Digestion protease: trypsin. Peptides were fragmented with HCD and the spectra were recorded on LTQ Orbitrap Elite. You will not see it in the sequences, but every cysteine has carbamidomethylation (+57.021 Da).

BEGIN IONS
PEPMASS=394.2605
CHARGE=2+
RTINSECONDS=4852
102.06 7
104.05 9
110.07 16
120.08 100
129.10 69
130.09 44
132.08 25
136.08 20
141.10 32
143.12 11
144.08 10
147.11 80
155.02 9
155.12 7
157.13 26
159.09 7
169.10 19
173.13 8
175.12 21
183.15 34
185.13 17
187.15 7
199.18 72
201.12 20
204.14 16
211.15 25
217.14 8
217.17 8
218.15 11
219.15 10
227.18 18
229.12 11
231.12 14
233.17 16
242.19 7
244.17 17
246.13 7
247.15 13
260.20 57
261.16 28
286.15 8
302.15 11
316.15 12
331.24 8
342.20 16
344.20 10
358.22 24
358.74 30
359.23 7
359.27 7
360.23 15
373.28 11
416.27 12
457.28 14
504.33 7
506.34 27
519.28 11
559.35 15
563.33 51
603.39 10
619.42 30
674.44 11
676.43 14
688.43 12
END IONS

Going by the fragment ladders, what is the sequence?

The precursor at m/z 394.2605 with charge 2+ has a neutral mass of 786.506 Da.

Starting from water plus a proton (19.018), the y series reads from the C-terminus:
y1 147.11: +128.09 = K
y2 260.20: +113.09 = L/I
y3 373.28: +113.08 = L/I
y4 504.33: +131.05 = M
y5 603.39: +99.06 = V
y6 674.44: +71.05 = A
Between the last y ion and the whole peptide (MH+): 113.07 = L/I

The match is the peptide LAVMLLK. Its calculated mass is 786.504 Da. Telling L from I takes more than these masses.

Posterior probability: 0.99
Explained peaks: 104.05 imm M, 129.10 y1-H2O, 130.09 y1-NH3, 147.11 y1, 157.13 a2, 185.13 b2, 242.19 y2-H2O, 260.20 y2, 302.15 internal AVM, 344.20 internal VML, 358.22 internal MLL, 373.28 y3, 457.28 internal VMLL, 504.33 y4, 603.39 y5, 674.44 y6